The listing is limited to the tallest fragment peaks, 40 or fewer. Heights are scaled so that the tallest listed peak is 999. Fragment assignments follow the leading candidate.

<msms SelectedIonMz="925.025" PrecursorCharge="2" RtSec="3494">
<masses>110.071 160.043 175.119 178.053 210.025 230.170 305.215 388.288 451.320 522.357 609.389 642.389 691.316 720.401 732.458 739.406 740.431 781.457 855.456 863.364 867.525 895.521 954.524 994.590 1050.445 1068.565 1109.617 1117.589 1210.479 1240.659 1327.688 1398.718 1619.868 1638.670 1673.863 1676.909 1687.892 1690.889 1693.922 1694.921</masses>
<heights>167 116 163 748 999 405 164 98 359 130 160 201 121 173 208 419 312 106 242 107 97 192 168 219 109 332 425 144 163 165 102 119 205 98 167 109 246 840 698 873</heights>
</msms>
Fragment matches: 451.320 (y_1 +K(+304.21)) | 522.357 (y_2 +A) | 609.389 (y_3 +S) | 740.431 (y_4 +M) | 855.456 (y_5 +D) | 954.524 (y_6 +V) | 1117.589 (y_7 +Y) | 732.458 (b_4) | 895.521 (b_5 +Y) | 994.590 (b_6 +V) | 1109.617 (b_7 +D) | 1240.659 (b_8 +M) | 1327.688 (b_9 +S) | 1398.718 (b_10 +A) | 867.525 (a_5) | 305.215 (cleaved tag)
Interpretation: IGEK(+304.21)YVDMSAK(+304.21)
Confidence in the match: 99%
Mods: a TMTpro tag on K4 and a TMTpro tag on K11; Theoretical neutral mass: 1848.0312 Da; Share of listed intensity explained: 29%; Backbone bonds with an ion: 7 of 10; Protein match: ATP synthase peripheral stalk subunit OSCP, mitochondrial (Atp5po, Q9DB20); Location: 189-199; Taxon: Mus musculus; Order taken from the database: I1-K4

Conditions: The study's record names Acyrthosiphon pisum and Mus musculus. The study introduces SDC-ACE, an enrichment method for S-palmitoylated peptides based on their co-precipitation with sodium deoxycholate under acidic conditions. It is applied to mouse brain, to six mouse tissues compared by TMTpro labelling, and to brains of diabetic db/db mice versus wild type. Proteolytic enzyme: trypsin. The peptide ions were fragmented by HCD.